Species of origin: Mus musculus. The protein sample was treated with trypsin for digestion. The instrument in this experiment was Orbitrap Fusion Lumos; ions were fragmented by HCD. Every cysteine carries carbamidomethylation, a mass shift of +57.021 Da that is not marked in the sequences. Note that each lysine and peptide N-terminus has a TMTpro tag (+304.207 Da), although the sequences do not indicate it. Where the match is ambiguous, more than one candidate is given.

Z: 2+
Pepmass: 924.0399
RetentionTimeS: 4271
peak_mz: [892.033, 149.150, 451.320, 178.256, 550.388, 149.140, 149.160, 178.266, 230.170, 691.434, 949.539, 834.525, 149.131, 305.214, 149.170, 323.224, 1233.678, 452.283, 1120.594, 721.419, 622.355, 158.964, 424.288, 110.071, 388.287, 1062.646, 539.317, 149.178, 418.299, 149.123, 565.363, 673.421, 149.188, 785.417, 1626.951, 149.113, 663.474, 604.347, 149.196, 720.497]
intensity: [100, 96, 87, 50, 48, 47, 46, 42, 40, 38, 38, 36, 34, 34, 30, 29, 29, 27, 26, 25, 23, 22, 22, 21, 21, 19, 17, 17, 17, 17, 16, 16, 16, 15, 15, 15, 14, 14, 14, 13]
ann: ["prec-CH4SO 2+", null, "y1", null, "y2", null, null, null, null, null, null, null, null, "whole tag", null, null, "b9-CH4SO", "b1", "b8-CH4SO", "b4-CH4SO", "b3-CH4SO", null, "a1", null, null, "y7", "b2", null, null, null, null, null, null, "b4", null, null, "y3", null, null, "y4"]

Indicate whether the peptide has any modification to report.
Yes, this peptide has oxidation on M3.

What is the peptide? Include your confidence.
FSM(+15.99)VIDNGIVK (prob. 90%)

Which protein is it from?
Peroxiredoxin-5, mitochondrial (Prdx5, P99029), residues 177 to 187.

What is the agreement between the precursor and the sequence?
The computed m/z is 924.0333; the error is therefore +7.2 ppm.

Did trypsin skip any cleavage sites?
No missed sites.

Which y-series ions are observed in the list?
y1, y2, y3, y4 and y7.